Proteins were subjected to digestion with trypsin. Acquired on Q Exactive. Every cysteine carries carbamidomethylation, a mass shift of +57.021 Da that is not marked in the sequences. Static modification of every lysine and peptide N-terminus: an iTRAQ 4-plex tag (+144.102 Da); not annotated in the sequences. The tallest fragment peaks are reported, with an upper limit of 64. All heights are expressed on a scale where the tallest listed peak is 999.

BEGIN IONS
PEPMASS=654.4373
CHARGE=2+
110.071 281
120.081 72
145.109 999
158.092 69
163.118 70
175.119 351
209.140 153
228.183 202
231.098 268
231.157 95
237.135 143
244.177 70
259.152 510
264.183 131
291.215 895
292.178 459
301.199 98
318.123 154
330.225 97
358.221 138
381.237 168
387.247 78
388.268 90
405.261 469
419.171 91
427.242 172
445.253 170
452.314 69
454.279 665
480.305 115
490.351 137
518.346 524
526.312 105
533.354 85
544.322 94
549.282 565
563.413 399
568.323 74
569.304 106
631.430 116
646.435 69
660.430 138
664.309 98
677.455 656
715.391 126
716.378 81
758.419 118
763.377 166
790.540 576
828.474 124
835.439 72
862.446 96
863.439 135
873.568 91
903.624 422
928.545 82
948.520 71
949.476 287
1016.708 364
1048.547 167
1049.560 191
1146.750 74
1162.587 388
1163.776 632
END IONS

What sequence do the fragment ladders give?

The neutral mass calculated from the precursor m/z 654.4373 and charge 2+ is 1306.860 Da.

y series read C-terminus first; origin at water plus a proton (19.018):
y1 291.215: +272.197 = K(+144.10)
y2 563.413: +272.198 = K(+144.10)
y3 677.455: +114.042 = N
y4 790.540: +113.085 = L/I
y5 903.624: +113.084 = L/I
y6 1016.708: +113.084 = L/I
Whole peptide (MH+) minus the last y ion: 291.16 = F with the terminal +144.10

Stepping through the b ions from the N-terminus, beginning from a proton (1.007):
b1 292.178: +291.171 = F with the terminal +144.10
b2 405.261: +113.083 = L/I
b3 518.346: +113.085 = L/I
b4 631.430: +113.084 = L/I
Taking water and the last b ion from MH+ leaves 658.43 = an unresolved gap

Match: FLLINKK, calculated mass 1306.870 Da. These steps cannot tell L from I.

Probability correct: 90%
Ion assignments: 120.08 (imm(F)); 145.11 (cleaved tag); 264.18 (a1); 291.22 (y1); 292.18 (b1); 387.25 (b2-18); 405.26 (b2); 452.31 (y5^2+); 490.35 (a3); 518.35 (b3); 563.41 (y2); 631.43 (b4); 660.43 (y3-17); 677.46 (y3); 790.54 (y4); 903.62 (y5); 1016.71 (y6)